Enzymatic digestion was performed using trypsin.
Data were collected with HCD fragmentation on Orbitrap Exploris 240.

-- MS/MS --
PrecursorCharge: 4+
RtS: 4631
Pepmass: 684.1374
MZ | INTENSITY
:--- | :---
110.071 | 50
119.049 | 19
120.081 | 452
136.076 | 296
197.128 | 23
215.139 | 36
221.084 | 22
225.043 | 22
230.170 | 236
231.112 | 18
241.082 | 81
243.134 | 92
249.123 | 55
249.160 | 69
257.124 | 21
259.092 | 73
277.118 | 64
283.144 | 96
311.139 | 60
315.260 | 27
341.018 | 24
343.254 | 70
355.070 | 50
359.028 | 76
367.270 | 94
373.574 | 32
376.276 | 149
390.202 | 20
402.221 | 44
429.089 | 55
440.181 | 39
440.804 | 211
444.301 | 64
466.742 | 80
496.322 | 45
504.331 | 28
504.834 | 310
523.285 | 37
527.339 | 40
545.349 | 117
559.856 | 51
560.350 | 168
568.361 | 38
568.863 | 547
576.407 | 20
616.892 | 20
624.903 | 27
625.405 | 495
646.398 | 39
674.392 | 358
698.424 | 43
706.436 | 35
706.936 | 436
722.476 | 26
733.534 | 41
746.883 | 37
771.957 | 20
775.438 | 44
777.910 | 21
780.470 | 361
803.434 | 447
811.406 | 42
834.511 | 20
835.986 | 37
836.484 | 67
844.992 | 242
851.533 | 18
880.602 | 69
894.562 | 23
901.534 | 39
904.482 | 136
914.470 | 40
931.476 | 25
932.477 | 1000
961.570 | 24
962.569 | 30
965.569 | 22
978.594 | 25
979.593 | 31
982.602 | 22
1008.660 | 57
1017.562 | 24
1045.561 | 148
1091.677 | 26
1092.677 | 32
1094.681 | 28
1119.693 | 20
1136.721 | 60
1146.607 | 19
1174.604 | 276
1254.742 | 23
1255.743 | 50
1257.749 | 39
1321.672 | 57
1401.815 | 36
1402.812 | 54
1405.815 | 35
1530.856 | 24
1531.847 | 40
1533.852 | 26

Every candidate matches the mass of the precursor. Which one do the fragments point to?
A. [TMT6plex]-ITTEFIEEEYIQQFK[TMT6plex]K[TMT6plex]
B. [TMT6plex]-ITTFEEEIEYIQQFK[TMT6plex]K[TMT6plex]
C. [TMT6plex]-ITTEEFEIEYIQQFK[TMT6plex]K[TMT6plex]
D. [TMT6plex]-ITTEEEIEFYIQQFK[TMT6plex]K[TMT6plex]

[TMT6plex]-ITTEEEIEFYIQQFK[TMT6plex]K[TMT6plex], candidate D. Match counts for b and y ions: 17 for A, 15 for B, 17 for C and 23 for D.

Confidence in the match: firm
Fragment matches: imm F at 120.081 | imm Y at 136.076 | EI-CO internal at 215.139 | cleaved tag at 230.170 | EE-H2O internal at 241.082 | EI internal at 243.134 | EF-CO internal at 249.123 | QQ internal at 257.124 | EE internal at 259.092 | EF internal at 277.118 | FY-CO internal at 283.144 | FY internal at 311.139 | a1 at 315.260 | b1 at 343.254 | y2++ at 367.270 | y1 at 376.276 | IEF internal at 390.202 | EFY internal at 440.181 | y3++ at 440.804 | b2 at 444.301 | y4-NH3++ at 496.322 | y4++ at 504.834 | b3-H2O at 527.339 | b3 at 545.349 | y5-NH3++ at 560.350 | y5++ at 568.863 | y6-NH3++ at 616.892 | y6++ at 625.405 | a4 at 646.398 | b4 at 674.392 | y7-NH3++ at 698.424 | y7++ at 706.936 | y2 at 733.534 | y8-NH3++ at 771.957 | a5 at 775.438 | y8++ at 780.470 | b5 at 803.434 | y9-H2O++ at 835.986 | y9-NH3++ at 836.484 | y9++ at 844.992 | y3 at 880.602 | y10++ at 901.534 | a6 at 904.482 | b6-H2O at 914.470 | b6 at 932.477 | y4 at 1008.660 | a7 at 1017.562 | b7 at 1045.561 | y5-NH3 at 1119.693 | y5 at 1136.721 | a8 at 1146.607 | b8 at 1174.604 | b9 at 1321.672